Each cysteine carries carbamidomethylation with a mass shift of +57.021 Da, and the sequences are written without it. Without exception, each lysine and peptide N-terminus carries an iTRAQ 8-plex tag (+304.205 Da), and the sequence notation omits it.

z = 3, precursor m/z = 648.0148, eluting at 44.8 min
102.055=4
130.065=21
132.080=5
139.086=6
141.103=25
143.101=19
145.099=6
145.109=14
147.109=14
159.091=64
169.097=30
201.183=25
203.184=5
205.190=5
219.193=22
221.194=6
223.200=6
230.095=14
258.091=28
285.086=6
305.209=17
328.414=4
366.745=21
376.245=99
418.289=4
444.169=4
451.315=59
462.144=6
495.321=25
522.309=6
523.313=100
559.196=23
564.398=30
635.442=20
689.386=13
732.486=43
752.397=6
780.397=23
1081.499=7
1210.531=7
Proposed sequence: AFPCWDEPAIK
Assignment confidence: near certain
Other contenders: none close
Modified residues: only the fixed ones | Molecular formula: C76[13C]14H136N20[15N]2O23S | Theoretical neutral mass: 1941.0280 Da | Mass error: -2.8 ppm | Explained intensity: 78% | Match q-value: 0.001 | Stretches of unproven order: P3-C4, W5-D6
Marked peaks: E immonium = 102.055, PA-CO internal = 141.103, W immonium = 159.091, PA internal = 169.097, PC-CO internal = 230.095, PC internal = 258.091, intact tag = 305.209, y4++ = 366.745, b1+ = 376.245, PCW internal = 444.169, y1+ = 451.315, CWD internal = 462.144, a2+ = 495.321, b2+ = 523.313, PCWD internal = 559.196, y2+ = 564.398, y3+ = 635.442, y4+ = 732.486, a4+ = 752.397, b4+ = 780.397, b6+ = 1081.499, b7+ = 1210.531

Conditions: Digestion: trypsin. The peptides were measured on Q Exactive.